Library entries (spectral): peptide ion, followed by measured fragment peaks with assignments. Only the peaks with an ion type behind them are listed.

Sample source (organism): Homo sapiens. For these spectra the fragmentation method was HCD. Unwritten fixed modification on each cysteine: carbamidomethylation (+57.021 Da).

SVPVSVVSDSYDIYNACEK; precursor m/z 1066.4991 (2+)
MZ 129.102 | i 29 | assignment y1-H2O
MZ 136.075 | i 44 | assignment imm(Y)
MZ 147.113 | i 17 | assignment y1
MZ 159.112 | i 25 | assignment a2
MZ 169.133 | i 100 | assignment VP-CO internal
MZ 187.108 | i 25 | assignment b2
MZ 197.128 | i 86 | assignment VP internal
MZ 266.150 | i 59 | assignment b3-H2O
MZ 284.160 | i 79 | assignment b3
MZ 355.235 | i 22 | assignment a4
MZ 365.218 | i 79 | assignment b4-H2O
MZ 383.229 | i 67 | assignment b4
MZ 436.185 | i 34 | assignment y3
MZ 452.251 | i 28 | assignment b5-H2O
MZ 507.220 | i 29 | assignment y4
MZ 551.324 | i 27 | assignment b6-H2O
MZ 621.262 | i 36 | assignment y5
MZ 784.327 | i 57 | assignment y6
MZ 897.410 | i 25 | assignment y7
MZ 1012.440 | i 19 | assignment y8
MZ 1175.500 | i 18 | assignment y9
MZ 1262.528 | i 24 | assignment y10
MZ 1377.549 | i 17 | assignment y11
MZ 1464.587 | i 63 | assignment y12
MZ 1563.660 | i 36 | assignment y13
MZ 1749.748 | i 15 | assignment y15
MZ 1750.754 | i 22 | assignment y15+i
Confidence: 99%